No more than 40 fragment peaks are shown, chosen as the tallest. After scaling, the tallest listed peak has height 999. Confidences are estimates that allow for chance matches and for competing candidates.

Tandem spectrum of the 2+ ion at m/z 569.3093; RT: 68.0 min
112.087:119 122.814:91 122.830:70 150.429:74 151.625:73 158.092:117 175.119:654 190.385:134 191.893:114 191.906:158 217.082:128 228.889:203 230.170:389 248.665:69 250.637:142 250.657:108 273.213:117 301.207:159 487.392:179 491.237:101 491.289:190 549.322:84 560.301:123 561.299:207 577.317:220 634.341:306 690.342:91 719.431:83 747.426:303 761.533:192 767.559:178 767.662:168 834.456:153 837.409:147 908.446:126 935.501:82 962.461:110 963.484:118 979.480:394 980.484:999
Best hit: (+229.16)-AFEGLSER
Est. probability: 99%
Molecular formula: C47[13C]4H81N12[15N]O16
Calculated monoisotopic mass: 1136.6029 Da
Error: +1.0 ppm
Share of listed intensity explained: 44%
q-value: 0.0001
Protein: Signal recognition particle protein (ffh, A0AAP7FY27)
Residues: 2-9
Precursor neutral mass: 1136.604 Da
Order taken from the database: none
Annotation: 112.087 = R-NH3 immonium, 158.092 = y1-NH3, 175.119 = y1, 230.170 = tag ion, 273.213 = a1, 301.207 = b1, 549.322 = a3, 560.301 = prec-H2O 2+, 561.299 = y5, 577.317 = b3, 634.341 = b4, 690.342 = y6, 719.431 = a5, 747.426 = b5, 834.456 = b6, 837.409 = y7

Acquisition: This sample is of Lacticaseibacillus rhamnosus origin. The sample: strain: BS-Pro-8 (KCTC 15876BP); material: bacterial vesicles (extracellular vesicles and cell-derived vesicles, pooled); method: TMT 6-plex, nano-LC C18, Orbitrap Exploris 480; tmt channels: extracellular vesicles and cell-derived vesicles. Cleaved with trypsin. Fragmentation mode: HCD.